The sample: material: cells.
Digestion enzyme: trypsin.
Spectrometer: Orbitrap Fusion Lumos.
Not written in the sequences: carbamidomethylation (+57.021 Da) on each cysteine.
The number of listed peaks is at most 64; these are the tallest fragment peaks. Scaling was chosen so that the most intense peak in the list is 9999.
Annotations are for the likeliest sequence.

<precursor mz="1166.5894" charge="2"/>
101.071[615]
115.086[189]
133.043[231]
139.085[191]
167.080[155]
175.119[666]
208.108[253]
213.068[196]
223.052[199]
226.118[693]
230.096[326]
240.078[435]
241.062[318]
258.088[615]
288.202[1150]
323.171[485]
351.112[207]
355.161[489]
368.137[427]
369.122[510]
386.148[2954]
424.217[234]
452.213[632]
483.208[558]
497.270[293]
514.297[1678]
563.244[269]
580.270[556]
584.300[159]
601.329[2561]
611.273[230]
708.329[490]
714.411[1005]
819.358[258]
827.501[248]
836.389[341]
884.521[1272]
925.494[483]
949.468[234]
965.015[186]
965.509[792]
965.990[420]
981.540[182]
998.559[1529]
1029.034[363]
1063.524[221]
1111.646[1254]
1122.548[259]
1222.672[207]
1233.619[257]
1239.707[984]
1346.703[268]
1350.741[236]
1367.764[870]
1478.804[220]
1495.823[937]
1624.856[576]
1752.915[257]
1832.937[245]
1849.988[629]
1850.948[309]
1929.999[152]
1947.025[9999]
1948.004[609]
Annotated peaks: imm. Q (101.071); a1 (133.043); y1 (175.119); internal-PQ (226.118); a2 (230.096); b2-H2O (240.078); b2 (258.088); y2 (288.202); internal-PQP (323.171); internal-PQE (355.161); b3-H2O (368.137); b3-NH3 (369.122); b3 (386.148); internal-PPQE (452.213); b4 (483.208); y4-NH3 (497.270); y4 (514.297); internal-PPQEQ (580.270); y5-NH3 (584.300); y5 (601.329); internal-PQEQQ (611.273); internal-PPQEQQ (708.329); y6 (714.411); y7 (827.501); y8 (884.521); y16 2+ (925.494); y17-H2O 2+ (965.015); y17-NH3 2+ (965.509); y9-NH3 (981.540); y9 (998.559); y18-H2O 2+ (1029.034); y10 (1111.646); y11-NH3 (1222.672); y11 (1239.707); y12-NH3 (1350.741); y12 (1367.764); y13-NH3 (1478.804); y13 (1495.823); y14 (1624.856); y15 (1752.915); y16-NH3 (1832.937); y16 (1849.988); y17-NH3 (1929.999); y17 (1947.025)
Likeliest peptide: CPQPPQEQQQLNGLISPELR
Confidence: very strong
Runners-up: -
Mods: only the fixed ones
Share of listed intensity explained: 88%
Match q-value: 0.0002
Observed mass: 2331.164 Da
Order taken from the database: C1-P2, P17-E18